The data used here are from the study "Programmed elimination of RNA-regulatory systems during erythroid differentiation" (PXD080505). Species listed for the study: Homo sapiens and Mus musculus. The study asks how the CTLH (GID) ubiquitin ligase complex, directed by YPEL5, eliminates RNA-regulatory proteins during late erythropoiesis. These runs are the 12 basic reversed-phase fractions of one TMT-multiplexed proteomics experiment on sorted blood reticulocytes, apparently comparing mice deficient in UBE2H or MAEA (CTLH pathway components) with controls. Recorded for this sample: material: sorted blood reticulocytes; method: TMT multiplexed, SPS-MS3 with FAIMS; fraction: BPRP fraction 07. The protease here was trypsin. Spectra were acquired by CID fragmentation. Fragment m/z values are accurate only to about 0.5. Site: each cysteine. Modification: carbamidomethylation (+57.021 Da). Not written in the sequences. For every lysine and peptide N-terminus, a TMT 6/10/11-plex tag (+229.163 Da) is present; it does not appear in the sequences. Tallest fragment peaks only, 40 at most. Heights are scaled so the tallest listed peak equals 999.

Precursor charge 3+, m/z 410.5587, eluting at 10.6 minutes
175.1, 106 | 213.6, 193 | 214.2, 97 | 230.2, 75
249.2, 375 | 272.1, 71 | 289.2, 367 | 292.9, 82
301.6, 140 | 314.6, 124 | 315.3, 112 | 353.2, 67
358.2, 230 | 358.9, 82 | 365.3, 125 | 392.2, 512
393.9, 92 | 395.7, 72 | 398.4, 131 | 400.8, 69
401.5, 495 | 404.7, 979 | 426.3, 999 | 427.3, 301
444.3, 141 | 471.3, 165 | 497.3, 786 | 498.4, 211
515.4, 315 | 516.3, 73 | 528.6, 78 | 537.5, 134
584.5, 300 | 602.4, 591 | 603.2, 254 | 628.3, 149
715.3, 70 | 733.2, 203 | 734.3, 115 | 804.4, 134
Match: ITASMAHNR
P(correct): 99%
Competing matches: none close
Mods: only the fixed ones
Bonds covered: 7 of 8
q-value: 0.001
Observed mass: 1228.654 Da
Residues whose order the peaks leave open: I1-T2
Interpreted peaks:
| m/z | ion |
|---|---|
| 426.3 | y3 |
| 404.7 | precursor-H2O^3 |
| 497.3 | y4 |
| 602.4 | b4 |
| 249.2 | y4^2 |
| 289.2 | y2 |
| 515.4 | b3 |
| 427.3 | y3 13C |
| 603.2 | b4 13C |
| 358.2 | y6^2 |
| 498.4 | y4 13C |
| 471.3 | b7^2 |
| 628.3 | y5 |
| 444.3 | b2 |
| 301.6 | b4^2 |
| 804.4 | b6 |
| 314.6 | y5^2 |
| 175.1 | y1 |
| 393.9 | y7^2 or b6-H2O^2 |
| 292.9 | b4-H2O^2 |
| 528.6 | b8^2 |
| 516.3 | b3 13C |
| 272.1 | y2-NH3 |
| 715.3 | y6 |